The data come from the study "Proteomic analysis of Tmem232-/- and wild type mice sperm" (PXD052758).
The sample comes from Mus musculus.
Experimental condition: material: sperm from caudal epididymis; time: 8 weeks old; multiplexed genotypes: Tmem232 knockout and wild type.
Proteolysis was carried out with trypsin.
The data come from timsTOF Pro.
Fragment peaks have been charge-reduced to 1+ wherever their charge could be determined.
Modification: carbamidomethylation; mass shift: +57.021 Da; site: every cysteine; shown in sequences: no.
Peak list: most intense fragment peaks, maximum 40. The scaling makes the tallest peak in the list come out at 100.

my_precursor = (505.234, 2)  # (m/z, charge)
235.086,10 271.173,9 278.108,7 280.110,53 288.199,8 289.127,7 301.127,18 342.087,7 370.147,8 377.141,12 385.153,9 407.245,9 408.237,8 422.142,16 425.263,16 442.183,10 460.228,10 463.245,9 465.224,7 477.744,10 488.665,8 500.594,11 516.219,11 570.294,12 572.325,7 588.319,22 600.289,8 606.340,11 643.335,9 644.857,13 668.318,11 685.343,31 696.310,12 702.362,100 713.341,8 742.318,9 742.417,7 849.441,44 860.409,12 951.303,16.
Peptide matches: {"CFNYHIR": "99%"}
Modifications: only the fixed ones | Elemental formula: C45H64N14O11S | Calculated monoisotopic mass: 1008.4600 Da | Explained intensity: 55% | Cleavages seen: 5 of 6 | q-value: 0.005 | Protein match: Mucin-2 (Muc5b, E9Q5I3) | Protein's organism: Mus musculus | Neutral mass: 1008.453 Da | Cleavage: one end was not made by the enzyme | Order taken from the database: I6-R7
Matched peaks: 702.36 (y5) | 280.11 (a2) | 849.44 (y6) | 685.34 (y5-NH3) | 588.32 (y4) | 301.13 (int(YH)) | 425.26 (y3) | 422.14 (b3) | 407.25 (y3-H2O) | 271.17 (y2-NH3) | 408.24 (y3-NH3) | 288.20 (y2)